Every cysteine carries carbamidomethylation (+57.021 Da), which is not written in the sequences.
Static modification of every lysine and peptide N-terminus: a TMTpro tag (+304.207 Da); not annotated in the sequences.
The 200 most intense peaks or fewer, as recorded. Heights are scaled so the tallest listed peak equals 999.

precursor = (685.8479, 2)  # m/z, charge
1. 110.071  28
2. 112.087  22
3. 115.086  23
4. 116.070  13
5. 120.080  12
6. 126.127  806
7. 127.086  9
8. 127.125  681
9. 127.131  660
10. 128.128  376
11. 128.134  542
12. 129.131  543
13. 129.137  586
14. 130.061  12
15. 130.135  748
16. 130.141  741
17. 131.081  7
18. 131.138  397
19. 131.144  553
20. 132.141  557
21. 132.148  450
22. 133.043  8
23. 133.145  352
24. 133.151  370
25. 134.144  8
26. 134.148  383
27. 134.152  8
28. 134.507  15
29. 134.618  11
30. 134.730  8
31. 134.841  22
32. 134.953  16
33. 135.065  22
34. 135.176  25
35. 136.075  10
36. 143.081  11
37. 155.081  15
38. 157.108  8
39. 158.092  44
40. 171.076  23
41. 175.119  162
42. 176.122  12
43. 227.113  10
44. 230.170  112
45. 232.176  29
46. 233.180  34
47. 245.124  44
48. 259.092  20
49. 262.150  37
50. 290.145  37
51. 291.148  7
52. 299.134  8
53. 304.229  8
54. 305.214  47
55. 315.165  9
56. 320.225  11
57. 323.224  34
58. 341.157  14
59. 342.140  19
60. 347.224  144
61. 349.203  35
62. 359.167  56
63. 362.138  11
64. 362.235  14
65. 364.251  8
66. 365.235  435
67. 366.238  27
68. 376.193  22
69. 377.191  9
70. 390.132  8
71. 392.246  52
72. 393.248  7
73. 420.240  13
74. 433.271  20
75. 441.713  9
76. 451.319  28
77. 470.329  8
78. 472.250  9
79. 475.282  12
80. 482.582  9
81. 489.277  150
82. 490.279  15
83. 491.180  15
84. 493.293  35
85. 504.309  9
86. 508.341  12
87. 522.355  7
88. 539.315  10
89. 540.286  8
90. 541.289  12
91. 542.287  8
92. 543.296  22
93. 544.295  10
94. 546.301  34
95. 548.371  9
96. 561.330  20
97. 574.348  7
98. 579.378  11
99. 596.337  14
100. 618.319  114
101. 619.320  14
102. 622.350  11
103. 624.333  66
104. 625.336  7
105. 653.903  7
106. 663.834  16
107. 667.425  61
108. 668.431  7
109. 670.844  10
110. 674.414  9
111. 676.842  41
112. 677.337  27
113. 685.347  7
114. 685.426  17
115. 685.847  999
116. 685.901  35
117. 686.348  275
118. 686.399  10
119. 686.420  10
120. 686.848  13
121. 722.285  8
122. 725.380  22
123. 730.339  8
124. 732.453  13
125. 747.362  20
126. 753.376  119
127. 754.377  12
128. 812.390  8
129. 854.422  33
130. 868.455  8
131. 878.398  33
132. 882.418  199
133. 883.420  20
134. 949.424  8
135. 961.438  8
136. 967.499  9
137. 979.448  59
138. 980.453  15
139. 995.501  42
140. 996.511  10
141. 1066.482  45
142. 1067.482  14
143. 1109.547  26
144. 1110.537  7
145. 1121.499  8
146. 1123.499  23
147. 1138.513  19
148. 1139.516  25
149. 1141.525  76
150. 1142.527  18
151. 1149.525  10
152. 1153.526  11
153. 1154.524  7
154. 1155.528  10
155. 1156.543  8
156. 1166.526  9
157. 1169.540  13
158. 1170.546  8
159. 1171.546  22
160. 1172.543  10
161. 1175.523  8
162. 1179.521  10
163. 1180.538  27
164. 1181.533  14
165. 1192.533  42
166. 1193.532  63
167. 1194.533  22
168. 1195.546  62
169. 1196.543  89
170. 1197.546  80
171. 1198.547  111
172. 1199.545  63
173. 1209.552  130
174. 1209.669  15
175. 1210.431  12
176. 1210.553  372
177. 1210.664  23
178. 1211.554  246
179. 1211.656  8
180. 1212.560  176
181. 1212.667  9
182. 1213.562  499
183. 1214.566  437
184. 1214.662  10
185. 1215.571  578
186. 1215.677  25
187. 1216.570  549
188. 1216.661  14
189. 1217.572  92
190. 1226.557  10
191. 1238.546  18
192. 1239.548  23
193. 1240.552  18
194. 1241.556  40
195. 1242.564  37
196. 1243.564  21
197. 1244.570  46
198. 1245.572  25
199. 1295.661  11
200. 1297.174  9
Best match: STMQ(deam)ELNSR
Est. probability: 0.99
Modified residues: deamidation on Q4 | Calculated mass: 1369.6832 Da | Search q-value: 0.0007 | From protein: Keratin, type I cytoskeletal 9 (KRT9, P35527) | Organism: Homo sapiens
Peak annotations:
112.087	imm. R-NH3
126.127	reporter ion
127.125	reporter ion
127.131	reporter ion
128.128	reporter ion
128.134	reporter ion
129.131	reporter ion
129.137	reporter ion
130.135	reporter ion
130.141	reporter ion
131.138	reporter ion
131.144	reporter ion
132.141	reporter ion
132.148	reporter ion
133.145	reporter ion
133.151	reporter ion
134.144	reporter ion
134.148	reporter ion
134.152	reporter ion
157.108	y1-H2O
158.092	y1-NH3
175.119	y1
176.122	y1+i
245.124	y2-NH3
262.150	y2
305.214	whole tag
315.165	internal-LNS
359.167	y3-NH3
362.138	internal-TMQ(deam)
364.251	a1
376.193	y3
390.132	internal-MQ(deam)E
392.246	b1
393.248	b1+i
472.250	y4-NH3
475.282	b2-H2O
489.277	y4
490.279	y4+i
491.180	internal-TMQ(deam)E
493.293	b2
596.337	a3
618.319	y5
619.320	y5+i
624.333	b3
625.336	b3+i
676.842	precursor-H2O^2
685.847	precursor^2
686.348	precursor^2+i
686.848	precursor^2+2i
725.380	a4
730.339	y6-NH3
747.362	y6
753.376	b4
754.377	b4+i
854.422	a5
878.398	y7
882.418	b5
883.420	b5+i
961.438	y8-H2O
979.448	y8
980.453	y8+i
995.501	b6
996.511	b6+i
1109.547	b7

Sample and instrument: The origin of the sample is Homo sapiens. Enzyme used for proteolysis: trypsin. Fragmentation: HCD; instrument: Orbitrap Exploris 480.